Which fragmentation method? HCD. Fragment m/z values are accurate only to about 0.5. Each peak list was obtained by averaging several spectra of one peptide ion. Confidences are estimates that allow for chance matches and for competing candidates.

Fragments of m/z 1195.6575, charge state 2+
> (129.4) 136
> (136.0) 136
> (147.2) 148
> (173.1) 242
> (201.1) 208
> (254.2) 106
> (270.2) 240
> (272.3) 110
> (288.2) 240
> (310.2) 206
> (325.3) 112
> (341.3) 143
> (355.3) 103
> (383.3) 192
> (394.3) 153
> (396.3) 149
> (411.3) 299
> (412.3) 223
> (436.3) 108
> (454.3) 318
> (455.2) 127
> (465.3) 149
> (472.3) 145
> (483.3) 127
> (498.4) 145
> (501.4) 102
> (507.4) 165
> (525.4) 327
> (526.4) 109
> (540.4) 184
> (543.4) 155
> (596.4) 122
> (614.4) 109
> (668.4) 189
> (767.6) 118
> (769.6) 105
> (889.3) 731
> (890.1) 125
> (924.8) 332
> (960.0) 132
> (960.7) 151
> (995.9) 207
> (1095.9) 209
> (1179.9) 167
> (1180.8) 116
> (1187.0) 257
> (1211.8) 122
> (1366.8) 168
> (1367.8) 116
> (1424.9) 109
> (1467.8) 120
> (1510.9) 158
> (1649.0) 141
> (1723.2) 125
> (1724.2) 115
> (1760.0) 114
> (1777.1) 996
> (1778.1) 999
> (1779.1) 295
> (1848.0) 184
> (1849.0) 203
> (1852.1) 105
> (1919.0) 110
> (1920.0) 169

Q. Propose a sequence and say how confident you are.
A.
* SLSLAAAPGLAARPFSLVQETYK (99%)

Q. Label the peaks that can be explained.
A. {"136.0": "immonium Y", "147.2": "y(1)", "173.1": "a(2)", "201.1": "b(2)", "270.2": "b(3)-18", "288.2": "b(3)", "310.2": "y(2)", "383.3": "b(4)-18", "394.3": "y(3)-17", "411.3": "y(3)", "454.3": "b(5)-18", "455.2": "b(5)-18 13C", "472.3": "b(5)", "525.4": "b(6)-18", "526.4": "b(6)-18 13C", "540.4": "y(4)", "543.4": "b(6)", "596.4": "b(7)-18", "614.4": "b(7)", "668.4": "y(5)", "767.6": "y(6)", "889.3": "y(16)^2", "924.8": "y(17)^2", "960.0": "y(18)^2", "995.9": "y(19)^2", "1095.9": "y(21)^2", "1179.9": "b(13)", "1180.8": "b(13) 13C", "1187.0": "p-18^2", "1211.8": "y(10)", "1367.8": "y(11)", "1510.9": "b(16)", "1760.0": "y(16)-17", "1777.1": "y(16)", "1778.1": "y(16) 13C", "1848.0": "y(17)", "1849.0": "y(17) 13C", "1919.0": "y(18)"}